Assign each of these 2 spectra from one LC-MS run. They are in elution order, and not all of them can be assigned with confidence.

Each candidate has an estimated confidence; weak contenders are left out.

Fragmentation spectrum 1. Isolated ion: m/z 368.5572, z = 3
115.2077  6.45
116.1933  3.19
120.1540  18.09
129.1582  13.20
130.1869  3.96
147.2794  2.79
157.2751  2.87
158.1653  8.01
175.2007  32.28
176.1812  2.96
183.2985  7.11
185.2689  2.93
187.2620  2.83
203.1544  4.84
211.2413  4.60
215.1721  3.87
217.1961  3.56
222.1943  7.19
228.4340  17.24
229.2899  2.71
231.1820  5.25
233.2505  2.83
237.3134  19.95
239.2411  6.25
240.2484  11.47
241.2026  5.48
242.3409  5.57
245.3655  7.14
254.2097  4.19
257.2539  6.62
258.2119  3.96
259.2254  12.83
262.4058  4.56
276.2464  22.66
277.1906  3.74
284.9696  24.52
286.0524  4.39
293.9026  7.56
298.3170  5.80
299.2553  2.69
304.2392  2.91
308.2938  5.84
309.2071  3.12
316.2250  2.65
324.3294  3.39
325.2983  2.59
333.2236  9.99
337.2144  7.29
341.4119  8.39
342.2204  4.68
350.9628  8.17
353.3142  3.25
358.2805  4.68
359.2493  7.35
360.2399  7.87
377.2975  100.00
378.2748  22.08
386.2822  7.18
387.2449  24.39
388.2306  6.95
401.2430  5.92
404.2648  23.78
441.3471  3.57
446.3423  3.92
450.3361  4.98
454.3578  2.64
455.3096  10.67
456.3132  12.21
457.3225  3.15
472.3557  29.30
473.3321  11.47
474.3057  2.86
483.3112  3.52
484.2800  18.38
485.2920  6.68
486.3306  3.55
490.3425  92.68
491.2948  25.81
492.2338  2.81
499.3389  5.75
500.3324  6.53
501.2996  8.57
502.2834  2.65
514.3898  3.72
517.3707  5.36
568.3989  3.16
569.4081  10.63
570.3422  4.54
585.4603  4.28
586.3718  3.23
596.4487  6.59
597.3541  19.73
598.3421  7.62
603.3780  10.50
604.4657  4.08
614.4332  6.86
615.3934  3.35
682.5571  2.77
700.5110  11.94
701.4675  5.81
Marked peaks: y5 603.3780
Match: QKFPLLTTR
Confidence in the match: about even
Runners-up: n/a

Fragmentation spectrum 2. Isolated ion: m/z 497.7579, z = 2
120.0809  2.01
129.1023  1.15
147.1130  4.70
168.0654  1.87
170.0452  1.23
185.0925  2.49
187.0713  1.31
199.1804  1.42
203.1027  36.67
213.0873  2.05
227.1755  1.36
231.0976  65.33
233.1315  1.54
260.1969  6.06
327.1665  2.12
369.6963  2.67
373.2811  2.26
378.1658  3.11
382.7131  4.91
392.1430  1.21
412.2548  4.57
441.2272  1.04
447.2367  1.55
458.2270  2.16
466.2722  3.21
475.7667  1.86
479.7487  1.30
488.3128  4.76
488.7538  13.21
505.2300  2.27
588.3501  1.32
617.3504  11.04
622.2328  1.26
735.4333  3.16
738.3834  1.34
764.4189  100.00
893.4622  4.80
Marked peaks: y1 147.1130 | y2 260.1969 | y3 373.2811 | y4 488.3128 | y5 617.3504 | y6 764.4189 | y6++ 382.7131 | y7 893.4622 | y7++ 447.2367 | b2 231.0976 | b3 378.1658 | b5 622.2328 | y1-H2O 129.1023 | b2-H2O 213.0873 | a2 203.1027 | precursor-H2O++ 488.7538 | int II-CO 199.1804 | int II 227.1755 | int FED 392.1430 | int FEDI 505.2300 | immonium F 120.0809
Match: TEFEDIIK
Confidence in the match: almost certain
Runners-up: n/a
Share of listed intensity explained: 89%
Backbone bonds with an ion: 7 of 7
Order not shown by the fragments: none

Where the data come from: Ion dissociation was performed by HCD. Source: synthetic peptides.